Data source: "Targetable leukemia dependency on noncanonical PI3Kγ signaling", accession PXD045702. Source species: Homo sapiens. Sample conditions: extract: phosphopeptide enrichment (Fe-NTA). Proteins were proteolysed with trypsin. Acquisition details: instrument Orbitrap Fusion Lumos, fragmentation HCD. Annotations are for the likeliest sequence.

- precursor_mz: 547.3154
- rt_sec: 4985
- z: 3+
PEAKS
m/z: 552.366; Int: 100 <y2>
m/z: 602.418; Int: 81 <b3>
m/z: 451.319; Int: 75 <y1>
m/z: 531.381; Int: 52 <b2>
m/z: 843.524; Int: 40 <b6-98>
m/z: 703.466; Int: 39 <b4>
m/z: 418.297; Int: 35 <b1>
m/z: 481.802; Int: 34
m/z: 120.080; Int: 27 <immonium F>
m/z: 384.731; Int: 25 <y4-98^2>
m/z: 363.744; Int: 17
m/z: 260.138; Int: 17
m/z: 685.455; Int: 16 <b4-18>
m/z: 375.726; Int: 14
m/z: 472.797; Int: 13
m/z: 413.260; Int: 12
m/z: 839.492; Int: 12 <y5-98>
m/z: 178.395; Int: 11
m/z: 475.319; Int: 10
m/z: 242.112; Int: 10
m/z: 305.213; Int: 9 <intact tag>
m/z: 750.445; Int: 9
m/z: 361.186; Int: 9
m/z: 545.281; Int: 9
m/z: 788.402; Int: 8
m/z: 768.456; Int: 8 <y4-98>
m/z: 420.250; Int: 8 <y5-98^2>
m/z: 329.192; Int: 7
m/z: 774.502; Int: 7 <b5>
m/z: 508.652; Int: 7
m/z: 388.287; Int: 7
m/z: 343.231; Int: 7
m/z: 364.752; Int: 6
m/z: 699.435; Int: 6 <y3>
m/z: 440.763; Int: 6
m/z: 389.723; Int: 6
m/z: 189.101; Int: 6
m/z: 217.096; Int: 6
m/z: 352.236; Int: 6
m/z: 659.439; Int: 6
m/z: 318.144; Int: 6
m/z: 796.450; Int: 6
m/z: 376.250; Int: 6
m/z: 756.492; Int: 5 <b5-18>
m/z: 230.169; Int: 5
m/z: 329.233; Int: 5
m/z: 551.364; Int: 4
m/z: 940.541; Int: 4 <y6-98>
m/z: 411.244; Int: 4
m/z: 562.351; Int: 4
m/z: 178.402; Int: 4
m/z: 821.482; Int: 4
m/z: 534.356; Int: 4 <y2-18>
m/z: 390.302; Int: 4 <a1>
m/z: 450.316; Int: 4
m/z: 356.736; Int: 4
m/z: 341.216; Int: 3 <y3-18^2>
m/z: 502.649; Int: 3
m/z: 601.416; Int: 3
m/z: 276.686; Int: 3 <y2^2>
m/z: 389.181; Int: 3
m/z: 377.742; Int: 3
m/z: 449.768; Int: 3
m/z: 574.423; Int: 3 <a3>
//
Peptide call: (tmtpro)-LLATAS(ph)FTK(tmtpro)
Est. probability: 99%
Next best: none in contention
PTMs: a TMTpro tag on the N-terminus, phosphorylation on S6 and a TMTpro tag on K9; Mass error: +0.0 ppm; Share of listed intensity explained: 64%; Bond coverage: 8 of 8; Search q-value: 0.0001